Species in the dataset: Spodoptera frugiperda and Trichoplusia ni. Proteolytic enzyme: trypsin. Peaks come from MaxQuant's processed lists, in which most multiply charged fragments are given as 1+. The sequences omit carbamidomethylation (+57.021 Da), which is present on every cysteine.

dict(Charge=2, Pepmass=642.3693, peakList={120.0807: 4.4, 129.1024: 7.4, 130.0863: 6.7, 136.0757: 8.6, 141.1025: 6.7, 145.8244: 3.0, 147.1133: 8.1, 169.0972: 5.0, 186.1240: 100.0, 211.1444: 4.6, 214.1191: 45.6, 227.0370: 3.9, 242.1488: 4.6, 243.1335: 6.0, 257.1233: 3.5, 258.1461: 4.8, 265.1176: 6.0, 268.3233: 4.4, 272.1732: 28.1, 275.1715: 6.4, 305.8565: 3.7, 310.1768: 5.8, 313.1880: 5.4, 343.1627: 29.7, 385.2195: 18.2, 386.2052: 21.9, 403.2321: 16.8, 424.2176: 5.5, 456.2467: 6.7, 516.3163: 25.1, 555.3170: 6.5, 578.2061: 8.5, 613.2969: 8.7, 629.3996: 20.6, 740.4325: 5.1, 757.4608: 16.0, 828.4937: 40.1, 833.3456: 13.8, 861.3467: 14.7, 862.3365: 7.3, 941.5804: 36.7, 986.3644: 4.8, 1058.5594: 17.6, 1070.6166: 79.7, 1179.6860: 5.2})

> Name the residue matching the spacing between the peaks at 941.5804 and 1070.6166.
The residue matching the gap of 129.0362 is glutamate (E), residue mass 129.0426.

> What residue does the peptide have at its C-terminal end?
K, lysine.

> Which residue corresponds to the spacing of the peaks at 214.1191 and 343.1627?
gap=129.0436; residue=glutamate (E); residue mass=129.0426

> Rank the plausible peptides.
NVELAQLIQQK
Est. probability: 99%

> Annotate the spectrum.
y1 at 147.1133; y2 at 275.1715; y3 at 403.2321; y4 at 516.3163; y5 at 629.3996; y6 at 757.4608; y7 at 828.4937; y8 at 941.5804; y9 at 1070.6166; b2 at 214.1191; b3 at 343.1627; b4 at 456.2467; y1-H2O at 129.1024; y1-NH3 at 130.0863; y2-NH3 at 258.1461; y3-H2O at 385.2195; y3-NH3 at 386.2052; y6-NH3 at 740.4325; a2 at 186.1240; int QL at 242.1488; int EL at 243.1335; int QQ at 257.1233; int LAQ at 313.1880

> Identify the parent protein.
Protein ROP isoform X1 (LOC118262527, A0A2H1WPV4, Spodoptera frugiperda), residues 198 to 208 (not unique: other genes encoding it, 1).

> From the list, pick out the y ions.
y1, y2, y3, y4, y5, y6, y7, y8 and y9.

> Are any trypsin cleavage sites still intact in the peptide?
Zero.